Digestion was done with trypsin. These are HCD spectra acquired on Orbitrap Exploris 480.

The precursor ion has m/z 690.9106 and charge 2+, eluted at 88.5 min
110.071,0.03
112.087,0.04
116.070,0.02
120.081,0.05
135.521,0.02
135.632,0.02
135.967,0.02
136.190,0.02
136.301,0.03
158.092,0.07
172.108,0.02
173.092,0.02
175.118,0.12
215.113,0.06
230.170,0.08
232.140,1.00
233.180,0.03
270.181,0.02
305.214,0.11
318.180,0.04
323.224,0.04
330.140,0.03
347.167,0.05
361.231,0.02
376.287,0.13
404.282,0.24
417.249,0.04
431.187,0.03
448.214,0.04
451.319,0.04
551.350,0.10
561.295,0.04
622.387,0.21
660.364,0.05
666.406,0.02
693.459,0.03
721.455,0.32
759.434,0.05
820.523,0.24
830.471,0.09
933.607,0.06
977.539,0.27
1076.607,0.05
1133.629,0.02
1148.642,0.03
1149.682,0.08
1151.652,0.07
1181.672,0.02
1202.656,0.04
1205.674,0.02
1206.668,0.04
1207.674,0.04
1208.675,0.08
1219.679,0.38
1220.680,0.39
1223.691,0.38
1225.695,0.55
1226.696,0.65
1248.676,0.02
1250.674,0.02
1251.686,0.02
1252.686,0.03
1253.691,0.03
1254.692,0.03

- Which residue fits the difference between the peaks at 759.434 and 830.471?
  Between the peaks lies a gap of 71.037, matching alanine (A), for which the residue mass is 71.037.

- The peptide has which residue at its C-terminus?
  That is arginine (R).

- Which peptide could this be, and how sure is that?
    (+304.21)-VFAVVITDGR	confident

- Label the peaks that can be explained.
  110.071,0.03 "?"
112.087,0.04 "immonium R-NH3"
116.070,0.02 "?"
120.081,0.05 "immonium F"
135.521,0.02 "?"
135.632,0.02 "?"
135.967,0.02 "?"
136.190,0.02 "?"
136.301,0.03 "?"
158.092,0.07 "y1-NH3"
172.108,0.02 "?"
173.092,0.02 "?"
175.118,0.12 "y1"
215.113,0.06 "y2-NH3"
230.170,0.08 "?"
232.140,1.00 "y2"
233.180,0.03 "?"
270.181,0.02 "AVV internal"
305.214,0.11 "whole tag"
318.180,0.04 "FAV internal"
323.224,0.04 "?"
330.140,0.03 "y3-NH3"
347.167,0.05 "y3"
361.231,0.02 "?"
376.287,0.13 "a1"
404.282,0.24 "b1"
417.249,0.04 "FAVV internal"
431.187,0.03 "y4-NH3"
448.214,0.04 "y4"
451.319,0.04 "?"
551.350,0.10 "b2"
561.295,0.04 "y5"
622.387,0.21 "b3"
660.364,0.05 "y6"
666.406,0.02 "?"
693.459,0.03 "a4"
721.455,0.32 "b4"
759.434,0.05 "y7"
820.523,0.24 "b5"
830.471,0.09 "y8"
933.607,0.06 "b6"
977.539,0.27 "y9"
1076.607,0.05 "?"
1133.629,0.02 "?"
1148.642,0.03 "?"
1149.682,0.08 "b8"
1151.652,0.07 "?"
1181.672,0.02 "?"
1202.656,0.04 "?"
1205.674,0.02 "?"
1206.668,0.04 "?"
1207.674,0.04 "?"
1208.675,0.08 "?"
1219.679,0.38 "?"
1220.680,0.39 "?"
1223.691,0.38 "?"
1225.695,0.55 "?"
1226.696,0.65 "?"
1248.676,0.02 "?"
1250.674,0.02 "?"
1251.686,0.02 "?"
1252.686,0.03 "?"
1253.691,0.03 "?"
1254.692,0.03 "?"

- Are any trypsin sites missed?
  Count: 0.

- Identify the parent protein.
  Collagen alpha-2(VI) chain (COL6A2, P12110), residues 725 to 734.